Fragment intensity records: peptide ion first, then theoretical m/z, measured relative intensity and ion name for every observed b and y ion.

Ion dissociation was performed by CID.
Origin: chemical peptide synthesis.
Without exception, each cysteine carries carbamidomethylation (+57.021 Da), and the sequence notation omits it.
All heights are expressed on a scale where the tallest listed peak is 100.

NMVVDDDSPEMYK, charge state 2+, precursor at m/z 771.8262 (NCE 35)
m_z=246.09 rel_int=0.72 id=b2
m_z=310.18 rel_int=1.66 id=y2
m_z=345.16 rel_int=1.23 id=b3
m_z=441.22 rel_int=1.98 id=y3
m_z=444.23 rel_int=1.65 id=b4
m_z=559.25 rel_int=1.87 id=b5
m_z=570.26 rel_int=7.39 id=y4
m_z=599.75 rel_int=2.49 id=y10 2+
m_z=649.28 rel_int=100.00 id=y11 2+
m_z=667.31 rel_int=10.22 id=y5
m_z=674.28 rel_int=2.86 id=b6
m_z=714.80 rel_int=9.14 id=y12 2+
m_z=754.34 rel_int=56.59 id=y6
m_z=789.31 rel_int=11.81 id=b7
m_z=869.37 rel_int=1.92 id=y7
m_z=876.34 rel_int=14.47 id=b8
m_z=973.39 rel_int=20.81 id=b9
m_z=984.40 rel_int=2.39 id=y8
m_z=1099.42 rel_int=0.46 id=y9
m_z=1102.44 rel_int=5.99 id=b10
m_z=1198.49 rel_int=0.67 id=y10
m_z=1233.48 rel_int=0.21 id=b11
m_z=1297.56 rel_int=2.81 id=y11
m_z=1396.54 rel_int=18.90 id=b12

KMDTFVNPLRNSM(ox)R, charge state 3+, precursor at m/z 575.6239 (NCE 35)
m_z=175.12 rel_int=2.29 id=y1
m_z=188.09 rel_int=0.34 id=b3 2+
m_z=205.10 rel_int=0.23 id=y3 2+
m_z=260.14 rel_int=5.88 id=b2
m_z=262.12 rel_int=0.57 id=y4 2+
m_z=312.15 rel_int=2.96 id=b5 2+
m_z=322.15 rel_int=1.71 id=y2
m_z=340.17 rel_int=1.15 id=y5 2+
m_z=361.68 rel_int=0.50 id=b6 2+
m_z=375.17 rel_int=12.76 id=b3
m_z=396.71 rel_int=0.73 id=y6 2+
m_z=409.19 rel_int=0.87 id=y3
m_z=445.24 rel_int=8.39 id=y7 2+
m_z=467.23 rel_int=1.93 id=b8 2+
m_z=476.22 rel_int=3.05 id=b4
m_z=502.26 rel_int=10.16 id=y8 2+
m_z=523.23 rel_int=4.17 id=y4
m_z=551.79 rel_int=20.32 id=y9 2+
m_z=601.82 rel_int=0.63 id=b10 2+
m_z=623.29 rel_int=4.33 id=b5
m_z=625.33 rel_int=29.22 id=y10 2+
m_z=658.84 rel_int=0.52 id=b11 2+
m_z=675.85 rel_int=100.00 id=y11 2+
m_z=679.33 rel_int=2.35 id=y5
m_z=702.36 rel_int=27.39 id=b12 2+
m_z=722.35 rel_int=3.08 id=b6
m_z=775.88 rel_int=4.35 id=b13 2+
m_z=792.41 rel_int=1.71 id=y6
m_z=836.40 rel_int=5.01 id=b7
m_z=889.47 rel_int=0.37 id=y7
m_z=933.45 rel_int=0.64 id=b8
m_z=1003.51 rel_int=0.31 id=y8
m_z=1046.53 rel_int=0.11 id=b9
m_z=1249.65 rel_int=0.09 id=y10
m_z=1403.71 rel_int=0.16 id=b12

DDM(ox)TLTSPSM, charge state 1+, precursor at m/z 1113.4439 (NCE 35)
m_z=334.14 rel_int=4.78 id=y3
m_z=378.10 rel_int=1.37 id=b3
m_z=421.18 rel_int=8.97 id=y4
m_z=479.14 rel_int=2.97 id=b4
m_z=522.22 rel_int=7.32 id=y5
m_z=592.23 rel_int=20.47 id=b5
m_z=635.31 rel_int=6.86 id=y6
m_z=693.28 rel_int=30.59 id=b6
m_z=736.35 rel_int=9.82 id=y7
m_z=780.31 rel_int=100.00 id=b7
m_z=877.36 rel_int=3.66 id=b8
m_z=883.39 rel_int=4.25 id=y8
m_z=964.39 rel_int=20.43 id=b9
m_z=998.42 rel_int=5.18 id=y9

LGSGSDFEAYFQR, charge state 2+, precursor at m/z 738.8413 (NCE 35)
m_z=258.14 rel_int=2.79 id=b3
m_z=303.18 rel_int=16.71 id=y2
m_z=315.17 rel_int=2.08 id=b4
m_z=402.20 rel_int=2.96 id=b5
m_z=407.20 rel_int=1.49 id=y6 2+
m_z=450.25 rel_int=100.00 id=y3
m_z=480.73 rel_int=1.26 id=y7 2+
m_z=517.23 rel_int=20.95 id=b6
m_z=581.76 rel_int=1.00 id=y9 2+
m_z=610.27 rel_int=6.09 id=y10 2+
m_z=613.31 rel_int=95.21 id=y4
m_z=653.79 rel_int=28.64 id=y11 2+
m_z=664.29 rel_int=15.12 id=b7
m_z=682.30 rel_int=22.99 id=y12 2+
m_z=684.35 rel_int=98.88 id=y5
m_z=793.34 rel_int=19.36 id=b8
m_z=813.39 rel_int=89.06 id=y6
m_z=864.37 rel_int=19.32 id=b9
m_z=960.46 rel_int=81.10 id=y7
m_z=1027.44 rel_int=25.98 id=b10
m_z=1075.48 rel_int=44.58 id=y8
m_z=1162.52 rel_int=21.70 id=y9
m_z=1174.51 rel_int=8.01 id=b11
m_z=1219.54 rel_int=16.80 id=y10
m_z=1302.56 rel_int=10.16 id=b12
m_z=1306.57 rel_int=4.58 id=y11
m_z=1363.59 rel_int=2.84 id=y12

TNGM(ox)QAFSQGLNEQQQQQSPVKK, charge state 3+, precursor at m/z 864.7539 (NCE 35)
m_z=273.12 rel_int=2.58 id=b3
m_z=275.21 rel_int=2.66 id=y2
m_z=374.28 rel_int=1.20 id=y3
m_z=407.74 rel_int=3.05 id=y7 2+
m_z=420.15 rel_int=11.20 id=b4
m_z=471.33 rel_int=14.48 id=y4
m_z=535.80 rel_int=3.86 id=y9 2+
m_z=548.21 rel_int=5.80 id=b5
m_z=558.36 rel_int=19.04 id=y5
m_z=599.83 rel_int=12.96 id=y10 2+
m_z=619.25 rel_int=8.92 id=b6
m_z=664.35 rel_int=14.49 id=y11 2+
m_z=686.42 rel_int=10.75 id=y6
m_z=721.37 rel_int=45.00 id=y12 2+
m_z=766.32 rel_int=15.62 id=b7
m_z=777.92 rel_int=11.81 id=y13 2+
m_z=806.43 rel_int=100.00 id=y14 2+
m_z=814.48 rel_int=15.89 id=y7
m_z=853.35 rel_int=78.56 id=b8
m_z=942.54 rel_int=6.70 id=y8
m_z=981.41 rel_int=5.56 id=b9
m_z=1038.43 rel_int=3.26 id=b10
m_z=1070.60 rel_int=14.17 id=y9
m_z=1151.52 rel_int=4.86 id=b11
m_z=1198.65 rel_int=4.34 id=y10
m_z=1246.10 rel_int=0.89 id=y22 2+
m_z=1265.56 rel_int=1.94 id=b12
m_z=1327.70 rel_int=2.90 id=y11
m_z=1394.60 rel_int=2.78 id=b13
m_z=1441.74 rel_int=2.11 id=y12
m_z=1522.66 rel_int=1.02 id=b14
m_z=1554.82 rel_int=1.72 id=y13
m_z=1611.84 rel_int=0.52 id=y14
m_z=1650.72 rel_int=0.91 id=b15
m_z=1739.90 rel_int=0.29 id=y15
m_z=1778.78 rel_int=0.77 id=b16
m_z=1906.83 rel_int=0.80 id=b17

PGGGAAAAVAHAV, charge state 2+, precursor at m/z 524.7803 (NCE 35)
m_z=155.08 rel_int=1.75 id=b2
m_z=189.12 rel_int=1.39 id=y2
m_z=212.10 rel_int=3.42 id=b3
m_z=269.12 rel_int=5.57 id=b4
m_z=284.17 rel_int=0.07 id=y6 2+
m_z=326.18 rel_int=12.18 id=y3
m_z=340.16 rel_int=19.78 id=b5
m_z=355.20 rel_int=0.10 id=y8 2+
m_z=397.22 rel_int=15.95 id=y4
m_z=411.20 rel_int=22.47 id=b6
m_z=430.72 rel_int=87.60 id=b11 2+
m_z=447.74 rel_int=0.32 id=y11 2+
m_z=466.24 rel_int=100.00 id=b12 2+
m_z=476.25 rel_int=5.15 id=y12 2+
m_z=482.24 rel_int=18.24 id=b7
m_z=496.29 rel_int=17.53 id=y5
m_z=553.27 rel_int=15.56 id=b8
m_z=567.32 rel_int=23.25 id=y6
m_z=638.36 rel_int=29.93 id=y7
m_z=652.34 rel_int=16.93 id=b9
m_z=709.40 rel_int=30.54 id=y8
m_z=723.38 rel_int=21.28 id=b10
m_z=780.44 rel_int=5.48 id=y9
m_z=837.46 rel_int=3.89 id=y10
m_z=860.44 rel_int=7.30 id=b11
m_z=894.48 rel_int=11.57 id=y11
m_z=931.47 rel_int=0.43 id=b12
m_z=951.50 rel_int=11.79 id=y12

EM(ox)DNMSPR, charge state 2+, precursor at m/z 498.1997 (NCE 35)
m_z=175.12 rel_int=16.71 id=y1
m_z=272.17 rel_int=73.44 id=y2
m_z=277.09 rel_int=5.01 id=b2
m_z=359.20 rel_int=100.00 id=y3
m_z=360.16 rel_int=21.51 id=y6 2+
m_z=392.11 rel_int=7.15 id=b3
m_z=506.16 rel_int=11.63 id=b4
m_z=604.29 rel_int=8.42 id=y5
m_z=637.20 rel_int=12.33 id=b5
m_z=719.31 rel_int=17.32 id=y6
m_z=724.23 rel_int=7.34 id=b6
m_z=821.28 rel_int=6.88 id=b7
m_z=866.35 rel_int=5.24 id=y7